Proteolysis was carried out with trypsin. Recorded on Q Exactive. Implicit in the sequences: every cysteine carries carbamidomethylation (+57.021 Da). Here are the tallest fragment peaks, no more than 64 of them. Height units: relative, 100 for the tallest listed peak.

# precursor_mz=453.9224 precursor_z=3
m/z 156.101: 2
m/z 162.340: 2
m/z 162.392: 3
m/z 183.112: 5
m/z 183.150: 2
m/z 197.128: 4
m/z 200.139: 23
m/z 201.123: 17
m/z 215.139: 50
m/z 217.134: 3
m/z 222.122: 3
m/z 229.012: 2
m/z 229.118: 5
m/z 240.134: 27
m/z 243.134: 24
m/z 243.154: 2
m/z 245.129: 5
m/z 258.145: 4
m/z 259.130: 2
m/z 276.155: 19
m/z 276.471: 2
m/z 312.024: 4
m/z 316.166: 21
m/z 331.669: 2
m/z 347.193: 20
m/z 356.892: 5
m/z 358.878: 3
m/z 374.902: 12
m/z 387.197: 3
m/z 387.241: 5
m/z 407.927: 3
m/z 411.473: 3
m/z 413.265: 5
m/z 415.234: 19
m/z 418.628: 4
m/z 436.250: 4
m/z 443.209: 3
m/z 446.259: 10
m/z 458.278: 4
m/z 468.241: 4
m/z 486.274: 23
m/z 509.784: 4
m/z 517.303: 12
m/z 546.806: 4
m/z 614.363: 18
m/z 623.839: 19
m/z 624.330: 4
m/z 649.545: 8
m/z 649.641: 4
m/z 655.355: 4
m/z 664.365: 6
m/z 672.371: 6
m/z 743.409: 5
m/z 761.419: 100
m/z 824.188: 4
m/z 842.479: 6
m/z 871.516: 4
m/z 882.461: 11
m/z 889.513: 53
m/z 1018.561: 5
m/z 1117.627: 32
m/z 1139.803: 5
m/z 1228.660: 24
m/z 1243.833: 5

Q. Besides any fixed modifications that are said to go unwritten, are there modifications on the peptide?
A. No reportable modification.

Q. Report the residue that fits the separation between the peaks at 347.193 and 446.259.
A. A gap of 99.066 fits valine (V), residue mass 99.068.

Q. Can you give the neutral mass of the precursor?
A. It comes to 1358.745 Da, via (m/z − 1.00728) × 3.

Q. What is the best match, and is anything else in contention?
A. IEVEKPFAVAKE, probability 99%

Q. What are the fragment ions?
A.
  200.14 internal AK
  201.12 internal EV-CO
  215.14 a2
  217.13 internal PF-CO
  229.12 internal EV
  243.13 b2
  245.13 internal PF
  258.15 y2-H2O
  259.13 y2-NH3
  276.16 y2
  316.17 internal PFA
  347.19 y3
  415.23 internal PFAV
  436.25 y8-H2O++
  446.26 y4
  486.27 internal PFAVA
  509.78 y9++
  517.30 y5
  614.36 internal PFAVAK
  623.84 y11++
  664.37 y6
  743.41 y7-H2O
  761.42 y7
  889.51 y8
  1018.56 y9
  1117.63 y10
  1228.66 y11-H2O

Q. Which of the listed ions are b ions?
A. b2.

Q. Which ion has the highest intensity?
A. The peak at m/z 761.419 is assigned to y7, which represents the last 7 residues (PFAVAKE), charge 1+.